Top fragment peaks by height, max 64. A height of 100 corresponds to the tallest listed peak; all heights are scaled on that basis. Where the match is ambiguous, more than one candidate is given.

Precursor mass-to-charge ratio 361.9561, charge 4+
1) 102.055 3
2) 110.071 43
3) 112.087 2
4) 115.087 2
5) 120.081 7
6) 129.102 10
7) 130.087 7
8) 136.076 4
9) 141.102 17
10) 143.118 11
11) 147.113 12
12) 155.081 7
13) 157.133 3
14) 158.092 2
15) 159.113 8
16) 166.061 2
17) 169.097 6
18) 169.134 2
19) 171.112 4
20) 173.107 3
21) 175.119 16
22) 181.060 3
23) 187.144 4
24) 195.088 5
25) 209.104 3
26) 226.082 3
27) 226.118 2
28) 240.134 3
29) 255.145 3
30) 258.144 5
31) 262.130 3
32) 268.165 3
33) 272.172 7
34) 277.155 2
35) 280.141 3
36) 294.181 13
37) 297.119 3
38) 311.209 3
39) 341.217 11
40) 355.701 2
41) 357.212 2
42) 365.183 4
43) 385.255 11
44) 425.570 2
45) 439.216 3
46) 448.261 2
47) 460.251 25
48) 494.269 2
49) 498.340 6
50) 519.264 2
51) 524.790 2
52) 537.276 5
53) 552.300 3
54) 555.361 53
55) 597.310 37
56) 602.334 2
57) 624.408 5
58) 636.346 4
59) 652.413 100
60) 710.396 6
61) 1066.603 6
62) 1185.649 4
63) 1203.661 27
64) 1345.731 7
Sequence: VAAHGTVVLHGLDR [99%]
Modifications: none
Precursor mass error: +0.4 ppm
Intensity explained: 39%
Bonds covered: 10 of 13
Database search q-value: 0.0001
Protein match: Embryonic globin beta e2 (hbbe2, Q7T1B0)
Species: Danio rerio
Residues the ladder does not order: G5-T6, G11-D13
Peak labels: y1 +R at 175.119, y4 +GLD at 460.251, y5 +H at 597.310, y6 +L at 710.396, y6(2+) at 355.701, y10 at 1066.603, y11 +H at 1203.661, y11(2+) at 602.334, y12(3+) +A at 425.570, y13 +A at 1345.731, b2 +VA at 171.112, b6 at 537.276, b7 +V at 636.346, y1-17 at 158.092, y11-18 at 1185.649, b6-18 at 519.264, a2 at 143.118, int(GTV-18) at 240.134, int(GTV) at 258.144, int(AAH) at 280.141, int(GTVV) at 357.212, immonium H at 110.071, immonium R-17 at 112.087

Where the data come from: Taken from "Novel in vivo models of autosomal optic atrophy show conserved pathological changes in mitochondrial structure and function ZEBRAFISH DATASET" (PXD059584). Biological source: Danio rerio. Sample conditions: material: larval heads. The proteins underwent trypsin digestion. Analysis was carried out on Q Exactive. Multiply charged fragments may be listed at their singly charged m/z, since the data were charge-deconvoluted.